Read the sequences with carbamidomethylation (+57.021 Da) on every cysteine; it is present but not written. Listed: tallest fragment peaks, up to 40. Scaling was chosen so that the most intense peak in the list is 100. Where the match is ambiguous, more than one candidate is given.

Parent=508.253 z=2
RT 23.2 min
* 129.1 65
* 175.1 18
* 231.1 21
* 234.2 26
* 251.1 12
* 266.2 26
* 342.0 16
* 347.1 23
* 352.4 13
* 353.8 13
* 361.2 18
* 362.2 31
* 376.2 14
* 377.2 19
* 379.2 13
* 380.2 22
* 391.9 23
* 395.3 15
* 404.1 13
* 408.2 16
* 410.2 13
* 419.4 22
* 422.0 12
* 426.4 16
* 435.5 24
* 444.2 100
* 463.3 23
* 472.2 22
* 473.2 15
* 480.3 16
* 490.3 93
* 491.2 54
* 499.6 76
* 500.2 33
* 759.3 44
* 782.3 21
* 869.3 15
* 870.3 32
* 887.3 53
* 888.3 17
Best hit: KQDMHAASK [99%]
PTMs: none; Formula: C41H70N14O14S; Theoretical neutral mass: 1014.4917 Da; Bonds covered: 5 of 8; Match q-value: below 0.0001; Source protein: Spindle and centriole-associated protein 1 (Spice1, Q8C804); Protein positions: 302-310; Protein's organism: Mus musculus; Neutral mass: 1014.491 Da
Identified fragments:
y8++ 444.2
precursor-H2O++ 499.6
y1-H2O 129.1
y8 887.3
y7 759.3
precursor-NH3++ 500.2
y2 234.2
y7++ 380.2
b7 782.3
y8 isotope 888.3
b8 869.3
y4 376.2

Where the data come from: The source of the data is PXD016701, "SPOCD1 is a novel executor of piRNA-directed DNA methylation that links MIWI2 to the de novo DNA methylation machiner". Species of origin: Mus musculus. Sample conditions: material: foetal testis; time: embryonic day 16.5; genotype: Spocd1 HA-tagged (Spocd1HA/+); treatment: benzonase; extract: anti-HA immunoprecipitation. The protein sample was treated with trypsin for digestion. Acquisition: HCD on Orbitrap Fusion Lumos. Fragment m/z values are accurate only to about 0.5.